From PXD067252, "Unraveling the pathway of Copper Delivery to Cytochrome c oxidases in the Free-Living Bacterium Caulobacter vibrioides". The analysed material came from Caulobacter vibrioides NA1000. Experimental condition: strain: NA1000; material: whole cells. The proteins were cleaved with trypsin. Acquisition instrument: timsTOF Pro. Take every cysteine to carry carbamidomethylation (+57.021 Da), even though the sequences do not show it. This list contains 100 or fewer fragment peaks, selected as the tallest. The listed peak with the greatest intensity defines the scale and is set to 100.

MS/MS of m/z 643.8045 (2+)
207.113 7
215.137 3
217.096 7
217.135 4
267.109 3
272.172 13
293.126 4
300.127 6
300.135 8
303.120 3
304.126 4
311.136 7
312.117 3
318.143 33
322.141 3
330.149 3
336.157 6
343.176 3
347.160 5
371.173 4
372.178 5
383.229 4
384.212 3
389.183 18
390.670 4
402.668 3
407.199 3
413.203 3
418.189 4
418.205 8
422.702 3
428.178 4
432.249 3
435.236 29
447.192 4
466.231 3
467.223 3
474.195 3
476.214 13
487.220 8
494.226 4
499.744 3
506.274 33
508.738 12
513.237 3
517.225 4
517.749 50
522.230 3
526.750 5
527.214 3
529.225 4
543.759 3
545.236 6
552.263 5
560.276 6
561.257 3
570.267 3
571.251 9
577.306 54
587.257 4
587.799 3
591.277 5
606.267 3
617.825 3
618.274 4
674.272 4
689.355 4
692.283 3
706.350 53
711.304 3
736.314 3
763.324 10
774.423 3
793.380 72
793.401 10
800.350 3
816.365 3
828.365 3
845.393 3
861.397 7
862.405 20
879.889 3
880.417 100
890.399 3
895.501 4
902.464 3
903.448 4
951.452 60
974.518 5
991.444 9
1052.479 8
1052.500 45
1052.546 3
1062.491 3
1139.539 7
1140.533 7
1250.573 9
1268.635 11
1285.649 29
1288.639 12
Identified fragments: a(2) at 207.113; b(2)-18 at 217.096; y(2) at 272.172; b(3)-18 at 318.143; b(3) at 336.157; b(4)-18 at 389.183; b(4) at 407.199; y(3)-17 at 418.205; y(3) at 435.236; a(5) at 466.231; y(9)-18^2 at 467.223; b(5)-18 at 476.214; b(5) at 494.226; y(4) at 506.274; y(10)-18^2 at 517.749; y(10)^2 at 526.750; y(5)-17 at 560.276; y(11)-18^2 at 561.257; y(11)^2 at 570.267; y(5) at 577.306; b(7)-18 at 692.283; y(6) at 706.350; b(8)-18 at 763.324; y(7) at 793.380; y(8)-18 at 862.405; y(8) at 880.417; y(9) at 951.452; y(10) at 1052.500; y(11) at 1139.539; y(11) iso1 at 1140.533
Top hit: FSTASSEAAYPR
Confidence in the match: confident
Could also be: none
Molecular formula: C56H83N15O20
Monoisotopic mass: 1285.5939 Da
Precursor error: +0.4 ppm
Intensity explained: 66%
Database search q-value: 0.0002
Species: Caulobacter vibrioides
Residues the ladder does not order: P11-R12